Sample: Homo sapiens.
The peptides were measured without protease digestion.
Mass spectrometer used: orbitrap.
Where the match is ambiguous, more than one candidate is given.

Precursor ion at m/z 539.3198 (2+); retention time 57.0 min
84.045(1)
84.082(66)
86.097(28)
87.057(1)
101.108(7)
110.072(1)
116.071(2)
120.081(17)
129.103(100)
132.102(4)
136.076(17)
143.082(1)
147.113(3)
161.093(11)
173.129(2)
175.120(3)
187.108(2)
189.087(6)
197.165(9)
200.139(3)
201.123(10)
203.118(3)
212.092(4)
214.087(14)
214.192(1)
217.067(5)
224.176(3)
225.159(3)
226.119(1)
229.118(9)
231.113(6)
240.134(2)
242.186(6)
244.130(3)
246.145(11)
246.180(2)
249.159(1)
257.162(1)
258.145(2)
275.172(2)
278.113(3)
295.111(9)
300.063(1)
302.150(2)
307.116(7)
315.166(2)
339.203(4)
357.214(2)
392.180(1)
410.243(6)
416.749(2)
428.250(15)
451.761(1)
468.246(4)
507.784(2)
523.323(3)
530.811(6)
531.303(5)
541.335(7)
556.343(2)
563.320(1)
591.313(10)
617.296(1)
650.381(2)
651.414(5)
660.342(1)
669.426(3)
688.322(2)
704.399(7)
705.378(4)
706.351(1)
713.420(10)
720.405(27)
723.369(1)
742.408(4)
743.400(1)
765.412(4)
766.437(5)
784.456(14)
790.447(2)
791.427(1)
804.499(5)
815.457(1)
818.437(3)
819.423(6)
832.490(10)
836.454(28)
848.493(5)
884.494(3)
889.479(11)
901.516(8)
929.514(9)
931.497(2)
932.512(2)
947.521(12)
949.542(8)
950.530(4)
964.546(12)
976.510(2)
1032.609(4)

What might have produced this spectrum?
- KLADKLYNL | 99%

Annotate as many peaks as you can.
84.082 immonium K-NH3
86.097 immonium L/I
87.057 immonium N
101.108 a(1)
132.102 y(1)
136.076 immonium Y
214.192 a(2)
224.176 b(2)-H2O
225.159 b(2)-NH3
229.118 y(2)-NH3
242.186 b(2)
246.145 y(2)
315.166 internal ADK
357.214 internal DKL
392.180 y(3)-NH3
410.243 b(4)-H2O
416.749 b(7)++
428.250 b(4)
530.811 precursor-NH3++
556.343 b(5)
650.381 y(5)
651.414 b(6)-H2O
669.426 b(6)
765.412 y(6)
804.499 a(7)
815.457 b(7)-NH3
818.437 y(7)-H2O
819.423 y(7)-NH3
832.490 b(7)
836.454 y(7)
929.514 b(8)-NH3
932.512 y(8)-NH3
949.542 y(8)

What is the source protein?
Guanosine-3',5'-bis(diphosphate) 3'-pyrophosphohydrolase MESH1 (HDDC3, Q8N4P3), residues 119 to 127.

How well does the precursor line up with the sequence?
Compared with the calculated m/z (539.3188), the error amounts to +1.9 ppm.

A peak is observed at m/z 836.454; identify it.
At m/z 836.454: y(7), corresponding to the last 7 residues (ADKLYNL), charge 1+.

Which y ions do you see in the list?
y1, y2, y5, y6, y7 and y8.